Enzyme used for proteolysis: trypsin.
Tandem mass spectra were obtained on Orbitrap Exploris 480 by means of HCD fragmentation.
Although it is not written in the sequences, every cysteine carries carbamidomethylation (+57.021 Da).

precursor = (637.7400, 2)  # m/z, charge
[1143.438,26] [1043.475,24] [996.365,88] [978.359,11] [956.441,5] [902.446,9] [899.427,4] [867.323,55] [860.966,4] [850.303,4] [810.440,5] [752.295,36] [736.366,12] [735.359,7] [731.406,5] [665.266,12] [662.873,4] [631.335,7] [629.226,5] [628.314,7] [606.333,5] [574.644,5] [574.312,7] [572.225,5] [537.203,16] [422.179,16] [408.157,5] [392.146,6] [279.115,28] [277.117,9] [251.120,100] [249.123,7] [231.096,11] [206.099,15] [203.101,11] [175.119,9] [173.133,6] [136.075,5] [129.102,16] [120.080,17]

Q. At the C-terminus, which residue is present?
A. Residue: arginine (R).

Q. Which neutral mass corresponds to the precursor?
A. Subtract 1.00728 from the m/z and multiply the result by 2: 1273.465 Da.

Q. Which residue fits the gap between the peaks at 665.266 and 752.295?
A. Gap of 87.029 observed, consistent with residue mass 87.032 for serine (S).

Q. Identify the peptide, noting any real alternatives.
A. MFEDSQDSCR, very high

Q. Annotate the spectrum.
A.
- imm F, 120.08
- y1, 175.12
- internal FE-CO, 249.12
- a2, 251.12
- internal FE, 277.12
- b2, 279.12
- internal FED, 392.15
- b3, 408.16
- y3, 422.18
- y4, 537.20
- y9^2, 572.23
- prec-NH3^2, 629.23
- y5, 665.27
- y6, 752.30
- y7-NH3, 850.30
- y7, 867.32
- y8-H2O, 978.36
- y8, 996.37
- y9, 1143.44

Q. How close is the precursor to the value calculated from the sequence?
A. The calculated m/z is 637.7424, so the error is -3.8 ppm.

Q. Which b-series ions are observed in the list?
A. b2 and b3.

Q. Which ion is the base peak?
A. That peak, m/z 251.120, is a2: the first 2 residues (MF), charge 1+, minus CO.